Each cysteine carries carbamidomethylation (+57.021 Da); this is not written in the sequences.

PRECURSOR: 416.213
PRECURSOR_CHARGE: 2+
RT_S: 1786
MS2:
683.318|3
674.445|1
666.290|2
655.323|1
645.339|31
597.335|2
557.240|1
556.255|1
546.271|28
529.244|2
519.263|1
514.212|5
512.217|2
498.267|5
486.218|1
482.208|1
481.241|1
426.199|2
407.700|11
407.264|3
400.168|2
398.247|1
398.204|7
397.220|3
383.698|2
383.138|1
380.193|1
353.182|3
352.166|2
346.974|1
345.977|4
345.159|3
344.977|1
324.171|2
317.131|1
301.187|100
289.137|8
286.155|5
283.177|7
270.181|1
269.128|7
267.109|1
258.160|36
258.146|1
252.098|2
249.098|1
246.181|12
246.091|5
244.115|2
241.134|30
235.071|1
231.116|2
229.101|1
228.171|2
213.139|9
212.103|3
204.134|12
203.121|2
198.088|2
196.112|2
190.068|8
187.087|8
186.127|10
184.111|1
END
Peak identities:
y2 +GK	204.134
y3 +P	301.187
y5 +MN	546.271
y6 +V	645.339
b2 +WV	286.155
y3-H2O	283.177
y4-H2O	397.220
y4-NH3	398.204
y5-NH3	529.244
b4-NH3	514.212
a2	258.160
parent-NH3^2+	407.700
internal VM-CO	203.121
internal NP	212.103
internal VM	231.116
internal MN	246.091
internal VMN	345.159
internal MNPG	400.168
Ranked matches:
  WVMNPGK: 0.98
Formula: C38H58N10O9S
Calculated mass: 830.4109 Da
Bond coverage: 4 of 6
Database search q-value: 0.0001
Neutral mass: 830.411 Da
Order not shown by the fragments: M3-N4, G6-K7

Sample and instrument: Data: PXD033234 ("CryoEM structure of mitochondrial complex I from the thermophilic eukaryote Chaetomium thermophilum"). In terms of species, the sample is from Thermochaetoides thermophila. Conditions of this sample: material: purified mitochondrial complex I. Peptides were produced with trypsin as the protease. Spectra were recorded on Orbitrap Fusion Lumos using HCD fragmentation.